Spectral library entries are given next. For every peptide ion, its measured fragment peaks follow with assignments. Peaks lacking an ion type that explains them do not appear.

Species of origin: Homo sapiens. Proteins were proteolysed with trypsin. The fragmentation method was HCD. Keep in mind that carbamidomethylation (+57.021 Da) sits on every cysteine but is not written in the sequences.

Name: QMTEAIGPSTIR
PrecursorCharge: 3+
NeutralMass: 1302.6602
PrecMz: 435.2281
mz_array: [630.3565,573.3356,561.2329,543.2215,476.2828,389.2510,302.1350,287.1712,260.1068,232.1126,231.0974,215.1389,187.1441,175.1190,155.0815,127.0867,104.0532,102.0554]
intensity_array: [811,594,287,345,862,254,194,1000,119,121,177,179,553,710,255,331,242,266]
label: ["y(6)","y(5)","b(5)","b(5)-H2O","y(4)","y(3)","int(TEA)","y(5)++","b(2)","a(2)","int(TE)","int(TI)","int(TI-CO)","y(1)","int(GP)","int(GP-CO)","immonium M","immonium E"]
Conf.: 99%

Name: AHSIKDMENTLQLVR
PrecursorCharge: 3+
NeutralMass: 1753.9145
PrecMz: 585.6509
mz_array: [843.5145,773.9189,729.4683,721.9011,673.8633,628.4227,555.2619,515.3344,387.2744,209.1054,181.1100,175.1210,110.0725]
intensity_array: [383,285,392,260,342,585,197,795,294,1000,220,340,216]
label: ["y(7)","y(13)++","y(6)","y(12)-NH3++","y(11)++","y(5)","b(10)-H2O++","y(4)","y(3)","b(2)","a(2)","y(1)","immonium H"]
Conf.: 99%

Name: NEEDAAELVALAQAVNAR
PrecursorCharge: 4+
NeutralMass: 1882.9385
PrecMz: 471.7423
mz_array: [842.4820,759.2815,729.3947,712.3725,658.3616,641.3431,630.2379,613.2134,559.1979,530.3047,459.2680,360.1991,356.1063,343.1759,284.1976,246.1564,244.0933,216.0995,200.1040,185.1289,175.1196,171.1132,158.0924,157.1331,143.1180]
intensity_array: [350,130,692,126,710,134,120,152,115,1000,689,988,123,285,165,153,318,107,375,454,388,360,113,467,154]
label: ["y(8)","b(7)","y(7)","y(7)-NH3","y(6)","y(6)-NH3","b(6)","b(6)-NH3","b(5)","y(5)","y(4)","y(3)","b(3)-NH3","y(3)-NH3","int(LVA)","y(2)","b(2)","a(2)","int(AQ)","int(AL)","y(1)","int(VA)","y(1)-NH3","int(AL-CO)","int(VA-CO)"]
Conf.: 99%

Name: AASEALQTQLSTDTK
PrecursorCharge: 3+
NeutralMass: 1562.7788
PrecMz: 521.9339
mz_array: [1021.5188,893.4595,792.4106,775.3887,702.8529,702.3567,664.3533,653.3294,551.2681,543.2800,525.2663,464.2325,430.1948,401.2008,341.1467,288.1202,248.1607,230.1143,143.0819,115.0873]
intensity_array: [135,462,229,156,276,271,1000,156,886,196,159,184,234,106,146,333,360,253,417,345]
label: ["y(9)","y(8)","y(7)","y(7)-NH3","y(13)-NH3++","y(13)-H2O++","y(6)","b(7)-H2O","y(5)","b(6)","b(6)-H2O","y(4)","b(5)","int(SEAL)","b(4)-H2O","int(ASE)","y(2)","b(3)","b(2)","a(2)"]
Conf.: 99%

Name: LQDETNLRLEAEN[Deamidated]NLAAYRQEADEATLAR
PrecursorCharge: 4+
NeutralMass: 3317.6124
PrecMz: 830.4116
mz_array: [1069.1829,1054.0085,1026.4985,988.4889,988.1526,954.4700,953.9684,945.1395,896.4554,839.4315,835.7419,782.8893,747.3722,660.3687,531.3241,357.1766,244.0932,242.1501,225.1234,175.1191]
intensity_array: [164,87,1000,277,117,159,123,202,367,150,72,203,121,156,71,83,60,315,190,85]
label: ["y(28)+++","y(19)++","y(27)+++","y(26)+++ 13C","y(26)+++","y(17)++ 13C","y(17)++","y(25)+++","y(16)++","y(15)++","y(22)+++","y(14)++","y(13)++","y(6)","y(5)","b(3)","int(QD)","b(2)","b(2)-NH3","y(1)"]
Conf.: 90%
Close rivals: LQDETNLRLEAENN[Deamidated]LAAYRQEADEATLAR, 10%